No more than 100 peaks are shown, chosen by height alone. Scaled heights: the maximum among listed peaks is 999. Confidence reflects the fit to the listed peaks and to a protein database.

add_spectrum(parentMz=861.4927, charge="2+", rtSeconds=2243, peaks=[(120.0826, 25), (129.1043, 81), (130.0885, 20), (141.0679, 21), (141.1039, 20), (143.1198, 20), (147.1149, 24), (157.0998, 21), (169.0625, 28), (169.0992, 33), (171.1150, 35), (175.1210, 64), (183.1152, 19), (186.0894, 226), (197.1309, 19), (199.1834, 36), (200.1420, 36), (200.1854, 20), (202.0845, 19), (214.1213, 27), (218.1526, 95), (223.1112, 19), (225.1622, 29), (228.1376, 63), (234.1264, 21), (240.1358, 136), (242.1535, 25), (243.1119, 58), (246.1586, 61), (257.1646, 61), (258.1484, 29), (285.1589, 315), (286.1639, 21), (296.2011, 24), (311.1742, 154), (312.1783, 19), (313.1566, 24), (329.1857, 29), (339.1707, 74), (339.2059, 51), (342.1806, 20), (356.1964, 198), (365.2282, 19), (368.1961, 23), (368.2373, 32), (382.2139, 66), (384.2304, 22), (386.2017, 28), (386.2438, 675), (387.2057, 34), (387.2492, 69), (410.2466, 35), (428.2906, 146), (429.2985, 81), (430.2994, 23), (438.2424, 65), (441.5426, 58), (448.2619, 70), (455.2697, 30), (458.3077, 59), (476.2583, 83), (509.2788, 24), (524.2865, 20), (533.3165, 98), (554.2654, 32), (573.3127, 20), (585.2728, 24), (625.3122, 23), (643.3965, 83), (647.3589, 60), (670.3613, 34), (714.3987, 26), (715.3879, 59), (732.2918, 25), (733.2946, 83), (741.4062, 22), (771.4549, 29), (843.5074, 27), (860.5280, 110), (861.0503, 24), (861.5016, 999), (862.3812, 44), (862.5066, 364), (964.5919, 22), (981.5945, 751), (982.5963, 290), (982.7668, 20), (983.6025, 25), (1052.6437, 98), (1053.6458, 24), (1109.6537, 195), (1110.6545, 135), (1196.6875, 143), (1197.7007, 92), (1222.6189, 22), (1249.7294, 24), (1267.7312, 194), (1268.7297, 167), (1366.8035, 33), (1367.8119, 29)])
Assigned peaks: 175.1210 is y1, 246.1586 is y2, 643.3965 is y6, 771.4549 is y7, 981.5945 is y9, 1109.6537 is y11, 1196.6875 is y12, 1366.8035 is y14, 356.1964 is b3, 670.3613 is b7, 339.1707 is b3-NH3, 509.2788 is b5-NH3, 861.5016 is prec++, 240.1358 is int(AVS-H2O), 258.1484 is int(AVS), 313.1566 is int(SGAP), 339.2059 is int(PLQ), 410.2466 is int(APLQ), 524.2865 is int(PLQGQ), 982.5963 is y9 isotope, 983.6025 is y9 2nd isotope, 1110.6545 is y11 isotope, 1197.7007 is y12 isotope, 1367.8119 is y14 isotope
Proposed peptide: (+43.01)-NVVAVSGAPLQGQLVAR (tentative, 50%); else (+43.01)-NVAVVSGAPLQGQLVAR (speculative, 25%)
The peaks leave doubt about the order of one residue pair.
Precursor neutral mass: 1720.971 Da

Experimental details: The sample originates from Homo sapiens. Fragmentation type: HCD.